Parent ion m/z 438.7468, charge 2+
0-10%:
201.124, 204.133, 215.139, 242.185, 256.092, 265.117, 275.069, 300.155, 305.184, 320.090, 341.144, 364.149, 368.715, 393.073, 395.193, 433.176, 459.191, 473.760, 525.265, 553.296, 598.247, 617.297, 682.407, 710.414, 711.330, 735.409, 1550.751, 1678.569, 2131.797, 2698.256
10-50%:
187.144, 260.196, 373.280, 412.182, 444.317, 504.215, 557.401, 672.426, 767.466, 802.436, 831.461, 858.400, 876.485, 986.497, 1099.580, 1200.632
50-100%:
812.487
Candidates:
1. [Carbamidomethyl]-M[Oxidation]DIALLK | probable, 90%
Modified residues: carbamidomethylation on the N-terminus and oxidation on M1
Elemental formula: C38H69N9O12S
Precursor mass error: +0.5 ppm
Bonds covered: 5 of 6
Peak annotations: {"y2": 260.196, "y3": 373.280, "y4": 444.317, "y5": 557.401, "y6": 672.426, "b2": 320.090, "b3": 433.176, "b4": 504.215, "b5": 617.297, "y2-H2O": 242.185, "b2-CH4SO": 256.092, "b5-CH4SO": 553.296, "precursor": 876.485, "int(DIA)": 300.155}

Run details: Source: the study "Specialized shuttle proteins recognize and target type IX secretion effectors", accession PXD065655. Derived from Flavobacterium johnsoniae. Conditions of this sample: strain: CJ1827 (streptomycin-resistant derivative of ATCC 17061); material: cell lysate; medium: Casitone Yeast Extract (CYE); extract: anti-GFP co-immunoprecipitation after DSSO cross-linking. enzyme=trypsin. Instrument = Q Exactive Plus. The peak lists were processed by MaxQuant, which moves fragments of known charge to their 1+ m/z.